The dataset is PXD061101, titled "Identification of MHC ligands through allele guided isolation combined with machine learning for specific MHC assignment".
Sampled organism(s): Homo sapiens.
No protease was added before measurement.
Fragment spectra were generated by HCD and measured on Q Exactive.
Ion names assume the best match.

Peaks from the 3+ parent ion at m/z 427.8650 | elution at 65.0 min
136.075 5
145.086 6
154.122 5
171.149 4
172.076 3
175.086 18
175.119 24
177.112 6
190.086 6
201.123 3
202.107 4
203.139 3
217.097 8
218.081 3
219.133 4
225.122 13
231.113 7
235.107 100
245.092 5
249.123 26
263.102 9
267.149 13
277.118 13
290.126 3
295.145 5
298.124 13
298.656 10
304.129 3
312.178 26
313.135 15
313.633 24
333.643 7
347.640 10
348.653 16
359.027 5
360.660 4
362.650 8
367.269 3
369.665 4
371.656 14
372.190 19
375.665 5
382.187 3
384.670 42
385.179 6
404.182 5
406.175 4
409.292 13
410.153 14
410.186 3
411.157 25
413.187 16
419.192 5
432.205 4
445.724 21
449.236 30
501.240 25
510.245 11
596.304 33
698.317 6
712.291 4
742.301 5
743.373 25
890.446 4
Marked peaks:
* 175.119 = y1
* 312.178 = y2
* 449.236 = y3
* 225.122 = y3²⁺
* 596.304 = y4
* 298.656 = y4²⁺
* 743.373 = y5
* 372.190 = y5²⁺
* 890.446 = y6
* 445.724 = y6²⁺
* 510.245 = y7²⁺
* 263.102 = b2
* 432.205 = y3-NH3
* 501.240 = y7-H2O²⁺
* 245.092 = b2-H2O
* 235.107 = a2
* 249.123 = internal-FE-CO
* 267.149 = internal-FF-CO
* 277.118 = internal-FE
* 295.145 = internal-FF
Rank 1: DFEFFFHHR (near certain, 99%)
Modifications: none; Formula: C63H76N16O14; Monoisotopic mass: 1280.5727 Da; Precursor mass error: +0.4 ppm; Cleavages seen: 7 of 8; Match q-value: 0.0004; Source protein: TBC1 domain family member 31 (TBC1D31, Q96DN5); Position in protein: 626-634; Residues the ladder does not order: D1-F2